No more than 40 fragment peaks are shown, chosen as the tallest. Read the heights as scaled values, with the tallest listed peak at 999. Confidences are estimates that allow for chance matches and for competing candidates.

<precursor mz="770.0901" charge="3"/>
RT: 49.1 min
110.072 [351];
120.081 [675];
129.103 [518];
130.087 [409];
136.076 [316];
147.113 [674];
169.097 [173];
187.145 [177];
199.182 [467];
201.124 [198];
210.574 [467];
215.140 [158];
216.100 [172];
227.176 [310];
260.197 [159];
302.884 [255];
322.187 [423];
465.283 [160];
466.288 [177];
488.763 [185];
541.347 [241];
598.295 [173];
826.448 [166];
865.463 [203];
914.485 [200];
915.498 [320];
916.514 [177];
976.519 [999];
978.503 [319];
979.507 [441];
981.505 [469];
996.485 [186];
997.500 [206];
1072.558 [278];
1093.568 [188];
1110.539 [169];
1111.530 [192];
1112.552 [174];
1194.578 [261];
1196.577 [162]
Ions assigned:
322.19: y2 +FR
976.52: y8
488.76: y8²⁺
1072.56: b10
826.45: b8-H2O
120.08: imm. F
Likeliest peptide: EATVKPFAIDIFPVTNKDFR [uncertain]
Neutral mass: 2307.248 Da

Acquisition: The sample was taken from Homo sapiens. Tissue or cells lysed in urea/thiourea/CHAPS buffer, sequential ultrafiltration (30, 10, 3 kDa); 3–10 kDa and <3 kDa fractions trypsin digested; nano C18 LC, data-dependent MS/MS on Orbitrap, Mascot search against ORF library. The protease here was trypsin. The spectra come from Orbitrap Fusion Lumos, and fragmentation was by HCD.